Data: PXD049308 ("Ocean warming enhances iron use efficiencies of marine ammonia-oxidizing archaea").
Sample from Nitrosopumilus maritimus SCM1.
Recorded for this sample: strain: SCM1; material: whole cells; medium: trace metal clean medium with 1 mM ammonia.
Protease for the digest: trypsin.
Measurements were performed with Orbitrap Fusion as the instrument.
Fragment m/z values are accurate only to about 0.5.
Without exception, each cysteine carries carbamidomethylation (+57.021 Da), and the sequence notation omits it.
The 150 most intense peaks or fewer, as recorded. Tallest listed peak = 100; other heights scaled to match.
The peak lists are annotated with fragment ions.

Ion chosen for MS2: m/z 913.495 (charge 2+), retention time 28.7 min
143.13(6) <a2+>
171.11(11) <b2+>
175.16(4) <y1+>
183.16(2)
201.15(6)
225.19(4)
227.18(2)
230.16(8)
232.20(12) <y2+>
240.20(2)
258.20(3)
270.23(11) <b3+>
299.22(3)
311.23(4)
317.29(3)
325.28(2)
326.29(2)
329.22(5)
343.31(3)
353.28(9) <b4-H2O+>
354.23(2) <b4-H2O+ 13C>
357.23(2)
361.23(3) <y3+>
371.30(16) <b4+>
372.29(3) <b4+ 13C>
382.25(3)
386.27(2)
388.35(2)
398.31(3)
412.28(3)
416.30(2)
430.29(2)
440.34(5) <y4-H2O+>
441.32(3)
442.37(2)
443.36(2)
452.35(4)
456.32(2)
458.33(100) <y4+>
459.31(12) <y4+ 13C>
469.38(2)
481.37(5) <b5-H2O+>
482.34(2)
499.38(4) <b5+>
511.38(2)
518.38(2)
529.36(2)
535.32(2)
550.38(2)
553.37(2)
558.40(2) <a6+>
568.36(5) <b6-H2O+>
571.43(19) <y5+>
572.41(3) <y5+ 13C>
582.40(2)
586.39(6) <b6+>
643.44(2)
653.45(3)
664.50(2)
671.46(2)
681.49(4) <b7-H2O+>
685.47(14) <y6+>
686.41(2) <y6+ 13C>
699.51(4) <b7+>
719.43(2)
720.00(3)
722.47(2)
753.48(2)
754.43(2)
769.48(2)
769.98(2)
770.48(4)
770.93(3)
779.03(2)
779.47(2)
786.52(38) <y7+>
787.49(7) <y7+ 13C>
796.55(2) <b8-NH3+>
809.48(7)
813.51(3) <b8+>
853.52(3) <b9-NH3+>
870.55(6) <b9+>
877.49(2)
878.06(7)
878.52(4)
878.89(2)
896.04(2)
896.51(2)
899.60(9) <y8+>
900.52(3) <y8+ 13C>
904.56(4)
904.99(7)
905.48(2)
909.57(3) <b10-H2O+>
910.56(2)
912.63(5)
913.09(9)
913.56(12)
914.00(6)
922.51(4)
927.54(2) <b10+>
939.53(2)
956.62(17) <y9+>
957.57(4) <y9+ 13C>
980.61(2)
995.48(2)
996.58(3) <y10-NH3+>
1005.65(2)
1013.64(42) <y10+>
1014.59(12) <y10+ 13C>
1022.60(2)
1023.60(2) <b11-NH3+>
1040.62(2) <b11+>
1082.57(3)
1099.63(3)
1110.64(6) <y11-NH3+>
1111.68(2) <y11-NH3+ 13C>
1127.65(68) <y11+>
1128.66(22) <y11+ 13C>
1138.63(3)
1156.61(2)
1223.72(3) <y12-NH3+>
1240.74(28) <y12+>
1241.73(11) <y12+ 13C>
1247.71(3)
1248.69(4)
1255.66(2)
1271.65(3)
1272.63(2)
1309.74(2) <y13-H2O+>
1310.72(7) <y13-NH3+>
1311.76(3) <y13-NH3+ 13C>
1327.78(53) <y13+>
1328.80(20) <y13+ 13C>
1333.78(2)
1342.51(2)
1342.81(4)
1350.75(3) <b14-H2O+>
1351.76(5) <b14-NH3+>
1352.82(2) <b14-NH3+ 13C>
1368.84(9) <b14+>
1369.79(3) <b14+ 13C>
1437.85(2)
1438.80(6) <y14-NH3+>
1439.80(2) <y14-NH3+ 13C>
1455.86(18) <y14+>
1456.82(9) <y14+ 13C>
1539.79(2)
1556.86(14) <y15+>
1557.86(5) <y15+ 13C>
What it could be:
* GIVTQSLNGGITNLPEGR (prob. 99%)
PTMs: none
Formula: C77H132N24O27
Monoisotopic mass: 1824.9694 Da
Intensity explained: 73%
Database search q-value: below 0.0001
Protein's organism: Nitrosopumilus maritimus
Measured neutral mass: 1824.975 Da